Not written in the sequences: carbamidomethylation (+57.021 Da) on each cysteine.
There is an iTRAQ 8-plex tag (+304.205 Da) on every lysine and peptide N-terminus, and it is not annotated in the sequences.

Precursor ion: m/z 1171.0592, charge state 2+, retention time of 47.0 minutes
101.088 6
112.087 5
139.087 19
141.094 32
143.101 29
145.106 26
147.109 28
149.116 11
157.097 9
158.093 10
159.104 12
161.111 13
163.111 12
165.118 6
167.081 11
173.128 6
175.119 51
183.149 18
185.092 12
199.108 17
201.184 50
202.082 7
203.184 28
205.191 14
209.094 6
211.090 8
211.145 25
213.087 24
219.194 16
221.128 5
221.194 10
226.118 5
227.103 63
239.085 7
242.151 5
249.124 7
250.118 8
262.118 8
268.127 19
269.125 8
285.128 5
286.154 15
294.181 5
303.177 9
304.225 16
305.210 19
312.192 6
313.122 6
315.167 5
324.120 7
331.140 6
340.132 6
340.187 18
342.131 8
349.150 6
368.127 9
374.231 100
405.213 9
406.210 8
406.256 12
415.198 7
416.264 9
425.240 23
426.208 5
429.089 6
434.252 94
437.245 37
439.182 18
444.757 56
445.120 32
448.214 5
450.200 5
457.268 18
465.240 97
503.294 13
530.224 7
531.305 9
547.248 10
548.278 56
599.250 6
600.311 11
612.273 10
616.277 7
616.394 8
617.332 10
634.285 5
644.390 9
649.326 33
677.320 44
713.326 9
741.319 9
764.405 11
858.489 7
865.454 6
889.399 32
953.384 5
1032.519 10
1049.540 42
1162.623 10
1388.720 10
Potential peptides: {"CM[Oxidation]EPDPEIPSTFNSLQR": "very high"}
Formula: C92[13C]7H157N26[15N]O34S2; Precursor mass error: +0.2 ppm; Cleavages seen: 13 of 16; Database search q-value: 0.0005; Order not shown by the fragments: P4-D5, P6-E7, P9-S10
What each peak is:
y1	175.119
y2	303.177
y3	416.264
y4	503.294
y5	617.332
y6	764.405
y7	865.454
y9	1049.540
y10	1162.623
y12	1388.720
b1	465.240
b2	612.273
b3	741.319
y1-17	158.093
y2-17	286.154
y5-17	600.311
y9-17	1032.519
b2-64	548.278
b3-64	677.320
b5-64	889.399
a1	437.245
a3	713.326
internal-NSL	315.167
internal-EPD-18	324.120
internal-FNS-18	331.140
internal-PEI	340.187
internal-EPD	342.131
internal-FNS	349.150
internal-EPDP	439.182
internal-STFN	450.200
internal-PSTFN	547.248
internal-PSTFNS	634.285
internal-PDPEIP	649.326
imm R-17	112.087
whole tag	305.210

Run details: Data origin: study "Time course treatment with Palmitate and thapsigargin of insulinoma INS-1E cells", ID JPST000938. Source species: Rattus rattus. Sample details: material: INS-1E insulinoma cells; strain: INS-1E. Enzyme used for proteolysis: trypsin. Spectra were acquired by HCD fragmentation; the instrument was LTQ Orbitrap Velos.